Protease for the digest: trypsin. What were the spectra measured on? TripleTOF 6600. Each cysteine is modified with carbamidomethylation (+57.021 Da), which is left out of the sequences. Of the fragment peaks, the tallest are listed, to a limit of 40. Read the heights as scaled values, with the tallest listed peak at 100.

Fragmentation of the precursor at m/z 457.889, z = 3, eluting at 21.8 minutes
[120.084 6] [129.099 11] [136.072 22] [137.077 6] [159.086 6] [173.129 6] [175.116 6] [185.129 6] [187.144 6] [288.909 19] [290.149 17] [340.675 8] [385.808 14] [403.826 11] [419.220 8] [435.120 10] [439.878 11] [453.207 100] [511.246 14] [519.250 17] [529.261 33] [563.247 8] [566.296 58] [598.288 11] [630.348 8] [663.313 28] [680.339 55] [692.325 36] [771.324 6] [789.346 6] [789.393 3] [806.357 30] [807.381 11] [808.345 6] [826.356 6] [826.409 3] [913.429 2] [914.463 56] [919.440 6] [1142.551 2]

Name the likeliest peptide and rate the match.
- KTPDSYNLYDR - 99%

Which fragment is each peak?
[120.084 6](?) [129.099 11](?) [136.072 22](?) [137.077 6](?) [159.086 6](?) [173.129 6](?) [175.116 6](y1+) [185.129 6](?) [187.144 6](?) [288.909 19](?) [290.149 17](y2+) [340.675 8](y5++) [385.808 14](?) [403.826 11](?) [419.220 8](?) [435.120 10](?) [439.878 11](?) [453.207 100](y3+) [511.246 14](b5-H2O+) [519.250 17](?) [529.261 33](b5+) [563.247 8](y9-NH3++) [566.296 58](y4+) [598.288 11](?) [630.348 8](?) [663.313 28](y5-NH3+) [680.339 55](y5+) [692.325 36](b6+) [771.324 6](?) [789.346 6](b7-NH3+) [789.393 3](?) [806.357 30](b7+) [807.381 11](?) [808.345 6](?) [826.356 6](?) [826.409 3](?) [913.429 2](?) [914.463 56](?) [919.440 6](b8+) [1142.551 2](?)

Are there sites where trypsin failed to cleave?
1, on the C-terminal side of K1.